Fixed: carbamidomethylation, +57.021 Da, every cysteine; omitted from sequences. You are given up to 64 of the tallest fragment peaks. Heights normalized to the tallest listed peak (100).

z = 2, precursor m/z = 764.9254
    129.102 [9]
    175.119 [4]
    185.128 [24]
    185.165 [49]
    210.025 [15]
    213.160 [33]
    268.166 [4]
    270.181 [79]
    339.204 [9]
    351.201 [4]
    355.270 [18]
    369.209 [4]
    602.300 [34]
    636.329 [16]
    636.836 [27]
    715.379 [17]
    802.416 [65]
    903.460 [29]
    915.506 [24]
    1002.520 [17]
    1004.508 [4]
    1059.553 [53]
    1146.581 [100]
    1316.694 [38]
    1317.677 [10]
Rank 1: VLGLSGSLSINANQR - 0.99
Mods: none | Chemical formula: C64H113N21O22 | Precursor error: -0.4 ppm | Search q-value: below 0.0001 | Protein match: Lipoprotein (PP_1325, Q88N87) | Precursor neutral mass: 1527.836 Da
Matched peaks: 175.119 = y1, 185.165 = a2, 213.160 = b2, 270.181 = b3, 602.300 = y5, 715.379 = y6, 802.416 = y7, 915.506 = y8, 1002.520 = y9, 1059.553 = y10, 1146.581 = y11, 1316.694 = y13

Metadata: The sample is from Pseudomonas putida KT2440. The study asks how loss of the tRNA pseudouridine synthases TruA or RluA changes the proteome of Pseudomonas putida, in relation to an elevated mutation frequency. Wild-type, truA deletion and rluA deletion strains were grown in three independent cultures each to mid-log phase and compared by label-free whole-cell proteomics. Sample details: strain: PaW85 (KT2440 isogenic); material: whole cells; genotype: truA deletion; medium: M9 glucose + casamino acids; time: mid-log phase. Proteins were digested with trypsin. Mass spectrometer used: LTQ Orbitrap XL.